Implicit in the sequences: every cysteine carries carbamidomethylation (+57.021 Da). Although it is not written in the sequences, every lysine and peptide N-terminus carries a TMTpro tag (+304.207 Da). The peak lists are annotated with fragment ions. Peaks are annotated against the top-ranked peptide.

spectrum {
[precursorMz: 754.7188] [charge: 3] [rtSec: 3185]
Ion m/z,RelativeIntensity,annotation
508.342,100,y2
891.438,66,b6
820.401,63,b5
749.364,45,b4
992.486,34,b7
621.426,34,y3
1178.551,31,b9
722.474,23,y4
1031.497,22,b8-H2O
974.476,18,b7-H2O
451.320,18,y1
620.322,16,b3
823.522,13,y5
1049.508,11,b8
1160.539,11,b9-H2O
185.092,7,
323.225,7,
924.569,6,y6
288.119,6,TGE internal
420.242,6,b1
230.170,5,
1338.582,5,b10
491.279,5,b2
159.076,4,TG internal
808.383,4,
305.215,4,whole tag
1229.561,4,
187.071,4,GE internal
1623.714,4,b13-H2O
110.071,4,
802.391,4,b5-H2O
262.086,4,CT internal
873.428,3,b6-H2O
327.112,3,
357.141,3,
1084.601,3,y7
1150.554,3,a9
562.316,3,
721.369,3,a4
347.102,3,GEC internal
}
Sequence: DAEEAATGECTTTLGK (prob. 0.99)
Formula: C81[13C]14H158N20[15N]4O36S
Calculated mass: 2261.1342 Da
Precursor mass error: +0.1 ppm
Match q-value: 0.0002
Order taken from the database: none

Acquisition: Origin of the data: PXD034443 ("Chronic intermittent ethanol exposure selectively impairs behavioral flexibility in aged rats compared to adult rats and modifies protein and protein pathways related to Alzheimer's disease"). Organism(s): Rattus norvegicus. Sample details: material: hippocampus; time: young adult (8 weeks old at start); tmt mix: ethanol gavage and water gavage rats; fraction: 11. Digestion: trypsin. Source instrument: Q Exactive HF.